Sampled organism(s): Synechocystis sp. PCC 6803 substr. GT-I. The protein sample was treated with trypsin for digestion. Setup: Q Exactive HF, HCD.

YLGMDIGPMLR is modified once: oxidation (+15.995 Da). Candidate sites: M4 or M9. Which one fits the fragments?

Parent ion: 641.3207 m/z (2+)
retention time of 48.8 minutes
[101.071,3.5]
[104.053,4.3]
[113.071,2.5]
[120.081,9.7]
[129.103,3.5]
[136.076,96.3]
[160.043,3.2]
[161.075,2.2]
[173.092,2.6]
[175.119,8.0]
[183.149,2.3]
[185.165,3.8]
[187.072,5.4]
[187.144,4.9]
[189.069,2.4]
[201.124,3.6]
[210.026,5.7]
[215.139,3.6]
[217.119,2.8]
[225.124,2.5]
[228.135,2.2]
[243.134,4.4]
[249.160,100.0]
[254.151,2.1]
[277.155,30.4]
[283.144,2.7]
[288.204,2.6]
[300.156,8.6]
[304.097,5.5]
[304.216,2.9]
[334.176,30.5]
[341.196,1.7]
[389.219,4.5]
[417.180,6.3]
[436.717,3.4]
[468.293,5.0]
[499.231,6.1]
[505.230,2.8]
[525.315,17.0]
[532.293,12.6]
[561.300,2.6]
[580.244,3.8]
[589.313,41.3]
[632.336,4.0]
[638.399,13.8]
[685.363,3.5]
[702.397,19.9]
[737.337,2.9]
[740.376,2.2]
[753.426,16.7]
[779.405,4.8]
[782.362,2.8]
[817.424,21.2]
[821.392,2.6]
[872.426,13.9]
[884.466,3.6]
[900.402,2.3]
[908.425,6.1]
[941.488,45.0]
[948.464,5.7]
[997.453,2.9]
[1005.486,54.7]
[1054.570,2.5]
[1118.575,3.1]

Ion(s) y5 at 589.313, y6 at 702.397 and y7 at 817.424: match for M9, no match for M4. The modification is placed on M9, which gives YLGMDIGPM[Oxidation]LR.

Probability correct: 99%
Ions assigned: {"104.053": "imm. M", "136.076": "imm. Y", "161.075": "int. GM-28", "175.119": "y1", "189.069": "int. GM", "249.160": "a2", "277.155": "b2", "288.204": "y2", "304.097": "int. GMD", "334.176": "b3", "417.180": "int. LGMD", "468.293": "y4-64", "525.315": "y5-64", "532.293": "y4", "580.244": "b5", "589.313": "y5", "638.399": "y6-64", "702.397": "y6", "753.426": "y7-64", "817.424": "y7", "884.466": "y8-64", "941.488": "y9-64", "948.464": "y8", "1005.486": "y9", "1054.570": "y10-64", "1118.575": "y10"}